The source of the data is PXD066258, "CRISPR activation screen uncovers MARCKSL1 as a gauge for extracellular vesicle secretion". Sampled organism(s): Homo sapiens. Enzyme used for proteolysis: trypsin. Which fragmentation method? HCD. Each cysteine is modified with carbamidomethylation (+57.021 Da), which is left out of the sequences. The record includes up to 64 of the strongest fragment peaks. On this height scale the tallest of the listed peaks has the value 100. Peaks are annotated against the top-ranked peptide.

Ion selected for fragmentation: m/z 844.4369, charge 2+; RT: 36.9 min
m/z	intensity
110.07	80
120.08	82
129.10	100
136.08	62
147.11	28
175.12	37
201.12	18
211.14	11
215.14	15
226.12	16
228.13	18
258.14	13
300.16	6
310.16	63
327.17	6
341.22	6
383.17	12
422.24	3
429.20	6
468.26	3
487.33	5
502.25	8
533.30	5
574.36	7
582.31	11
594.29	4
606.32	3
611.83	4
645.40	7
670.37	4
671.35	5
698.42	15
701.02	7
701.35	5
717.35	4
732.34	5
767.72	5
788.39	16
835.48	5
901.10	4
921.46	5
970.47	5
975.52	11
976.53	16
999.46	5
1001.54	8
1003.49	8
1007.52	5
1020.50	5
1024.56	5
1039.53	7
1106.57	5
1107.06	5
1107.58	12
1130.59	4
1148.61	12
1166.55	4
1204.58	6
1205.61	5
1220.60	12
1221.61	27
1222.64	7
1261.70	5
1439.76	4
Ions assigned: y1 +K at 147.11, y4 +LVQ at 487.33, y5 +S at 574.36, y6 +A at 645.40, y9 +GSW at 975.52, y10 +M at 1106.57, y11 +N at 1220.60, b2 +IK[Biotin] at 468.26, b3 +N at 582.31, b6(2+) +MGS at 429.20, y1-H2O at 129.10, y2-NH3 at 258.14
Possible peptides: {"IK[Biotin]NMGSWASLVQK": "40%"}